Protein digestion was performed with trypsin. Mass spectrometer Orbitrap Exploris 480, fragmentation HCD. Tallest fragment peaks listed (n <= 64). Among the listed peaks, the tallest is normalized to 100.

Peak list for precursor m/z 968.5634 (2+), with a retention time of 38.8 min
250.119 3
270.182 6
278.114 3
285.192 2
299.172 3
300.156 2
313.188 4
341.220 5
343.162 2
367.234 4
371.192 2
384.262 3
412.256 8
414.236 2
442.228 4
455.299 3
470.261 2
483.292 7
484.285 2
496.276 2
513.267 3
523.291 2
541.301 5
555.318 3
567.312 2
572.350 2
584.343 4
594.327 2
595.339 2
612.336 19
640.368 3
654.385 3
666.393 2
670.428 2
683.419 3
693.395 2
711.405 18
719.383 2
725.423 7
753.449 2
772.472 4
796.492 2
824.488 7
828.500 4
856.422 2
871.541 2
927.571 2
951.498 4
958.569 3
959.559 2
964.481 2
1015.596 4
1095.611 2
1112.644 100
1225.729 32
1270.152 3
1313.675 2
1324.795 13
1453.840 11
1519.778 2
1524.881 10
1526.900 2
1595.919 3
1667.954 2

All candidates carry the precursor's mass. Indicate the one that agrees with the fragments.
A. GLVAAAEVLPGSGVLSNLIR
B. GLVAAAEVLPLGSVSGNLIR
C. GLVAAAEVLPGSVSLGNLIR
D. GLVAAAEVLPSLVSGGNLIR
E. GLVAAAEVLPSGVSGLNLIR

Answer: C, GLVAAAEVLPGSVSLGNLIR. Matching b and y ions: 16 for A, 15 for B, 18 for C, 15 for D and 16 for E.

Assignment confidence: secure, 99%
Labelled peaks: {"b3": 270.182, "internal AEV": 300.156, "internal VAAA": 313.188, "b4": 341.220, "internal AAAE": 343.162, "internal VLPG": 367.234, "internal AAEV": 371.192, "y3-NH3": 384.262, "b5": 412.256, "a6": 455.299, "b6": 483.292, "internal PGSVSL": 541.301, "y5": 572.350, "a7": 584.343, "b7-H2O": 594.327, "b7": 612.336, "y13-NH3++": 654.385, "b8-H2O": 693.395, "b8": 711.405, "y7": 772.472, "a9": 796.492, "b9": 824.488, "y8": 871.541, "y9": 958.569, "parent-H2O++": 959.559, "y10": 1015.596, "y11-NH3": 1095.611, "y11": 1112.644, "y12": 1225.729, "y13": 1324.795, "y14": 1453.840, "y15": 1524.881, "y16": 1595.919}